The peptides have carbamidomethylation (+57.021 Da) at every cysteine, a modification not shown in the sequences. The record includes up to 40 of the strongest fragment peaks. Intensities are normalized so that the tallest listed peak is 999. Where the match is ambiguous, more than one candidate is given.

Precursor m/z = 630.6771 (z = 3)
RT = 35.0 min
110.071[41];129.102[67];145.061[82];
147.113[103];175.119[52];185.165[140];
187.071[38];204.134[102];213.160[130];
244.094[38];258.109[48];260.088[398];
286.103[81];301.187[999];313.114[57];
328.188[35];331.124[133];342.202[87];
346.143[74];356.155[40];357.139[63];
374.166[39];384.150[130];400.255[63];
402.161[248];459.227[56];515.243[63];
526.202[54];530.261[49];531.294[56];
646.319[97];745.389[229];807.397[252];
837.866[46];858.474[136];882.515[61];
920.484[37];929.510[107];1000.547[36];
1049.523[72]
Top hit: LEQQVAGGPGAGGPQLAALR
Assignment confidence: about even, 60%
Not ruled out: none of these (about even, 40%)
Neutral mass: 1889.009 Da
Fragment assignments: 175.12 y1 | 882.52 y9
Likely interfering peptide: IVEIPFNSTNK (2+, m/z 631.34): 147.11 y1 | 213.16 b2 | 342.20 b3 | 807.40 y7 | 920.48 y8 | 1049.52 y9

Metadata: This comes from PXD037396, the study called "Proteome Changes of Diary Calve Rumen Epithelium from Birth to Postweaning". Organism of origin: Bos taurus. Conditions of this sample: strain: Holstein; material: rumen epithelium. Proteins were cut into peptides with trypsin. Which instrument and fragmentation? Q Exactive HF and HCD.